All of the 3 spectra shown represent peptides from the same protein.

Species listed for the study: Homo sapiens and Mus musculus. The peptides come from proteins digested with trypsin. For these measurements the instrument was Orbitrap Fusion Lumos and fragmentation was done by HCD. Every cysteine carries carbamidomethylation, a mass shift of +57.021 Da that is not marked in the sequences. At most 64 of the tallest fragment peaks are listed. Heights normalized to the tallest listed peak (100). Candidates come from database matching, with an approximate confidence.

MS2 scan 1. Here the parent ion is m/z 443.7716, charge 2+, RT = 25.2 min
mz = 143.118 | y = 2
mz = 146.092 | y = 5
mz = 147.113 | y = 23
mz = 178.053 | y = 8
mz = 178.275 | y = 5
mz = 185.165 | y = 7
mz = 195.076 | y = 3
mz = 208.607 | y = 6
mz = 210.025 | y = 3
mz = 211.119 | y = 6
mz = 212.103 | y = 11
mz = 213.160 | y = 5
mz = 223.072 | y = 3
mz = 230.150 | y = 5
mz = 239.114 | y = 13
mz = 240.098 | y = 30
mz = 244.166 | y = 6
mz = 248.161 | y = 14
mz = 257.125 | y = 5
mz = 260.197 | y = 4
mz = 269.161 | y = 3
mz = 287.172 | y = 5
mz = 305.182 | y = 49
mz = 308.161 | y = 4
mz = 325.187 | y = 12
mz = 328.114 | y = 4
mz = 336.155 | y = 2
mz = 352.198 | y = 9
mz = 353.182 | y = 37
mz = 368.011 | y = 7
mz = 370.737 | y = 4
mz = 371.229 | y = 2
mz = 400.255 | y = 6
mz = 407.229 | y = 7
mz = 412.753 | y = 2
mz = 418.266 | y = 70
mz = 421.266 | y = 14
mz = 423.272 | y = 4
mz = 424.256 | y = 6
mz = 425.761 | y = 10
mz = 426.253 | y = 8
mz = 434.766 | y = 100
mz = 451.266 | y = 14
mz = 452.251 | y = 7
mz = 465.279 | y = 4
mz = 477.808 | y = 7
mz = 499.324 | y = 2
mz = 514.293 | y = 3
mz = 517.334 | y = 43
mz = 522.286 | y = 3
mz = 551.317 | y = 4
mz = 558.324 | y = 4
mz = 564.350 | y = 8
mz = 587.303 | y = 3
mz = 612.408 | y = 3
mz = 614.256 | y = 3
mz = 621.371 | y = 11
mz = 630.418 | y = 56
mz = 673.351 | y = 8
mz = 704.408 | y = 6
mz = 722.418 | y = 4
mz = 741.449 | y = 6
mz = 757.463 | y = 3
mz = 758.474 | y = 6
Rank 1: QQLVLGTK
Certainty: 0.99
Explained peaks:
- 434.766: prec-18^2+
- 418.266: y(4)
- 630.418: y(6)
- 305.182: y(3)
- 517.334: y(5)
- 353.182: b(3)-17
- 240.098: b(2)-17
- 147.113: y(1)
- 248.161: y(2)
- 451.266: b(4)-18
- 239.114: b(2)-18
- 621.371: b(6)-18
- 352.198: b(3)-18
- 564.350: b(5)-18
- 452.251: b(4)-17
- 185.165: int(LV-28)
- 400.255: y(4)-18
- 741.449: y(7)-17
- 758.474: y(7)
- 257.125: b(2)
- 230.150: y(2)-18
- 213.160: int(LV)
- 287.172: y(3)-18
- 722.418: b(7)-18
- 370.737: y(7)-18^2+
- 612.408: y(6)-18
- 499.324: y(5)-18
- 371.229: y(7)-17^2+

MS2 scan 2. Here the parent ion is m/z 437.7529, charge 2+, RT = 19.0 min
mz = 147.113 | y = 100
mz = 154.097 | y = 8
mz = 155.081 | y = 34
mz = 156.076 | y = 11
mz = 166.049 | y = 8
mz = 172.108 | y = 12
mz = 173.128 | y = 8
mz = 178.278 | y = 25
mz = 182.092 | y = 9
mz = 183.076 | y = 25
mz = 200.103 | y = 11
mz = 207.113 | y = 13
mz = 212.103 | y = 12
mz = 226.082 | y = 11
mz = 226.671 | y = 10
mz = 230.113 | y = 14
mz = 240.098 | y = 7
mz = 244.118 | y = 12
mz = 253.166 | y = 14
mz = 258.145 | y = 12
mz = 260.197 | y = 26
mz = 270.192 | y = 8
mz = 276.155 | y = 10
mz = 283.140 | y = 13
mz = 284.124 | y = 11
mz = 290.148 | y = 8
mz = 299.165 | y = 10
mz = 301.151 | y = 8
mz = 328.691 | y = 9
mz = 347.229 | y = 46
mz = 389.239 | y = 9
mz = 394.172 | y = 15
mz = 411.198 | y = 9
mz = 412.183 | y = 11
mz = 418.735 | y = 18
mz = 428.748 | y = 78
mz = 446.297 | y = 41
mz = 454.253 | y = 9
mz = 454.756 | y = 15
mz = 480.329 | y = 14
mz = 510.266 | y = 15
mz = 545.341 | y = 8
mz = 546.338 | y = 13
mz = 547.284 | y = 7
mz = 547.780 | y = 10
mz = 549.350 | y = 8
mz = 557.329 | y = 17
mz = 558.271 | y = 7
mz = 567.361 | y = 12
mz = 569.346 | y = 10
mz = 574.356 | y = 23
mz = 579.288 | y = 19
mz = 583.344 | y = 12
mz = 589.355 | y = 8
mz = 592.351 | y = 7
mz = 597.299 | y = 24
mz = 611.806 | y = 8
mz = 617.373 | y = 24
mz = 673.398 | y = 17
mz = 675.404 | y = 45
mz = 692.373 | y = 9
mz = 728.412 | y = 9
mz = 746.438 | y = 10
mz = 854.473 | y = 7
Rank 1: QATQVSIK
Certainty: 0.99
Explained peaks:
- 147.113: y(1)
- 428.748: prec-18^2+
- 347.229: y(3)
- 675.404: y(6)
- 446.297: y(4)
- 260.197: y(2)
- 183.076: b(2)-17
- 597.299: b(6)-18
- 574.356: y(5)
- 557.329: y(5)-17
- 510.266: b(5)-18
- 230.113: int(TQ)
- 283.140: b(3)-18
- 172.108: a(2)
- 212.103: int(TQ-18)
- 412.183: b(4)-17
- 284.124: b(3)-17
- 200.103: b(2)
- 746.438: y(7)
- 182.092: b(2)-18
- 411.198: b(4)-18
- 301.151: b(3)

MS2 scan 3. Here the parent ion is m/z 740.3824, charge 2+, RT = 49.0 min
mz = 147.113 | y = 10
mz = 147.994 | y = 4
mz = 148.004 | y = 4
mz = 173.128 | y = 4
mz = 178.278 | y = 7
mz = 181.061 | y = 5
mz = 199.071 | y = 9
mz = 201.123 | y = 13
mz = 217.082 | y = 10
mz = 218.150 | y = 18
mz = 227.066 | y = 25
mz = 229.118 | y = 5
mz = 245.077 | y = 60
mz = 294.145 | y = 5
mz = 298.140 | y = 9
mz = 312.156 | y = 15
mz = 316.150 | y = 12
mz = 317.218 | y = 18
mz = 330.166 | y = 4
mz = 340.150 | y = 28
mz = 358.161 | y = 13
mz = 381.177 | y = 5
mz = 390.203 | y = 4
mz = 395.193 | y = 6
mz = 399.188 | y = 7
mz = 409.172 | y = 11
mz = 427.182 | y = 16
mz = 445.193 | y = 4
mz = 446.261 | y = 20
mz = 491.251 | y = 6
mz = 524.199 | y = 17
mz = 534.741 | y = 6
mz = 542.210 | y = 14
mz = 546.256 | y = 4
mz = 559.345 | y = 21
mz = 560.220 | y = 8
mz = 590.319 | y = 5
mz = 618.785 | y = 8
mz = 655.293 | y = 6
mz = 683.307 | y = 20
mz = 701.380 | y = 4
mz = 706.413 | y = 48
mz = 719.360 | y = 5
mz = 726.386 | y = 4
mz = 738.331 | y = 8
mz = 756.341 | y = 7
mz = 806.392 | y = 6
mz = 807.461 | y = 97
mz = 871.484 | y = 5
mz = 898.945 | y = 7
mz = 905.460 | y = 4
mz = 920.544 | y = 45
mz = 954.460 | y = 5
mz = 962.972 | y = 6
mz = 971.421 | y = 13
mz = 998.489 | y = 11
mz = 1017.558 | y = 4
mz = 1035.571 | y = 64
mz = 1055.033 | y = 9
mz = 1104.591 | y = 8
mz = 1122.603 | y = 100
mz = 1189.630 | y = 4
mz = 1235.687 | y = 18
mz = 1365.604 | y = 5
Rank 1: EDLSDLTFLEVAK
Certainty: 0.99
Explained peaks:
- 1122.603: y(10)
- 807.461: y(7)
- 1035.571: y(9)
- 245.077: b(2)
- 706.413: y(6)
- 920.544: y(8)
- 340.150: b(3)-18
- 227.066: b(2)-18
- 559.345: y(5)
- 446.261: y(4)
- 1235.687: y(11)
- 317.218: y(3)
- 218.150: y(2)
- 427.182: b(4)-18
- 542.210: b(5)-18
- 358.161: b(3)
- 201.123: y(2)-17
- 316.150: int(DLS)
- 217.082: a(2)
- 147.113: y(1)
- 298.140: int(DLS-18)
- 1104.591: y(10)-18
- 560.220: b(5)
- 756.341: b(7)-18
- 491.251: int(TFLE)
- 655.293: b(6)-18
- 229.118: int(DL)
- 1017.558: y(9)-18
- 445.193: b(4)
- 390.203: int(FLE)
- 330.166: a(3)

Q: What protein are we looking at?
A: Breast cancer type 2 susceptibility protein (BRCA2, P51587, Homo sapiens).